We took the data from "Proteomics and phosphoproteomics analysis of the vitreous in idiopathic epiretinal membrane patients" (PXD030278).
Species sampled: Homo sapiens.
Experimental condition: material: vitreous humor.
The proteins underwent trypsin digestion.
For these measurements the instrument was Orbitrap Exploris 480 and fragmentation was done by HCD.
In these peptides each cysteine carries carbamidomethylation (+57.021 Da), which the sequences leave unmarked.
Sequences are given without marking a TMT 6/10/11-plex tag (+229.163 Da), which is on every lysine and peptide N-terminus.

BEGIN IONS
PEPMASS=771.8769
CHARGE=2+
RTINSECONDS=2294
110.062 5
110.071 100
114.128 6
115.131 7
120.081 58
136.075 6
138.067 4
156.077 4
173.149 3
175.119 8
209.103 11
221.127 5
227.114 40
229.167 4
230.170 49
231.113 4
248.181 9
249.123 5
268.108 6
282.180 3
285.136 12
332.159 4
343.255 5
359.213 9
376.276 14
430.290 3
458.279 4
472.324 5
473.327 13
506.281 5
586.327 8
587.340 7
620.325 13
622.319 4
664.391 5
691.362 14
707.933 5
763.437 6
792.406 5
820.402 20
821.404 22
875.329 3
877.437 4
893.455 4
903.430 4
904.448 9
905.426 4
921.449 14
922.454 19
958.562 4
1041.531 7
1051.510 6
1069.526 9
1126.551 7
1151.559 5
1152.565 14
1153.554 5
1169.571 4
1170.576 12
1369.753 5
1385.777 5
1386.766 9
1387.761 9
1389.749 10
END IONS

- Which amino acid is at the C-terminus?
  Alanine (A)

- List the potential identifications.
  EFNAETFTFHA, secure

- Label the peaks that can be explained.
  110.07 -> imm. H, 120.08 -> imm. F, 209.10 -> y2-H2O, 221.13 -> internal TF-CO, 227.11 -> y2, 230.17 -> cleaved tag, 231.11 -> internal TF-H2O, 249.12 -> internal TF, 285.14 -> internal FH, 359.21 -> b1, 506.28 -> b2, 620.33 -> b3, 691.36 -> b4, 792.41 -> a5, 820.40 -> b5, 893.46 -> a6, 921.45 -> b6, 1151.56 -> b8-H2O, 1169.57 -> b8